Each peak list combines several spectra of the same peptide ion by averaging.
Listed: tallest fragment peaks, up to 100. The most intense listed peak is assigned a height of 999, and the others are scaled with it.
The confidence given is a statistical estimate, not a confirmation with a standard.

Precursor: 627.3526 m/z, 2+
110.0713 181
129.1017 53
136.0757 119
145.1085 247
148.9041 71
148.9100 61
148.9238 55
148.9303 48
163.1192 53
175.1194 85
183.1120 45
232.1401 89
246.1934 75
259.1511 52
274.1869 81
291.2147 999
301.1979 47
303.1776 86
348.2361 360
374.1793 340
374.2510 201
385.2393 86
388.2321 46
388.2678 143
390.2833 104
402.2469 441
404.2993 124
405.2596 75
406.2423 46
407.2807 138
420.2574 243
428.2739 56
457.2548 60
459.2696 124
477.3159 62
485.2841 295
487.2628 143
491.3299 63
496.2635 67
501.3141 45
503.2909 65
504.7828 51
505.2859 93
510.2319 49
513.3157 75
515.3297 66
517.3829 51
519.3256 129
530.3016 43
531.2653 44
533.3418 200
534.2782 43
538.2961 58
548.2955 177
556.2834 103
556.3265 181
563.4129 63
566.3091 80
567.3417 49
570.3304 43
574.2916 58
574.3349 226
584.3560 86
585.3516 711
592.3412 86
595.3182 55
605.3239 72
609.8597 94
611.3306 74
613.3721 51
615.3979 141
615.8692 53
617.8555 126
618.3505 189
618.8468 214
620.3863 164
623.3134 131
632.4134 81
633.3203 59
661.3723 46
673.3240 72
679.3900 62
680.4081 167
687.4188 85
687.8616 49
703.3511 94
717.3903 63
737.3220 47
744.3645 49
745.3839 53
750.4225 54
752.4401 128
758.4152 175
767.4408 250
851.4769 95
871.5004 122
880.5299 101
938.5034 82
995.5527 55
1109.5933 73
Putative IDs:
1. (itraq4)-NDLSFIEK(itraq4) | 0.99
Calculated mass: 1252.6907 Da; Intensity explained: 35%; Backbone bonds with an ion: 7 of 7; Residues the ladder does not order: none
Peaks accounted for: y1 291.2147 | y2 420.2574 | y3 533.3418 | y4 680.4081 | y5 767.4408 | y6 880.5299 | y7 995.5527 | b1 259.1511 | b2 374.1793 | b3 487.2628 | b4 574.2916 | y1-NH3 274.1869 | y2-H2O 402.2469 | y3-H2O 515.3297 | b4-H2O 556.2834 | b5-H2O 703.3511 | a3 459.2696 | precursor-H2O 2+ 618.3505 | intact tag 145.1085 | precursor-H2O 2+ 13C 618.8468

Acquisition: The sample under study is from Plasmodium falciparum. Frag. method: HCD.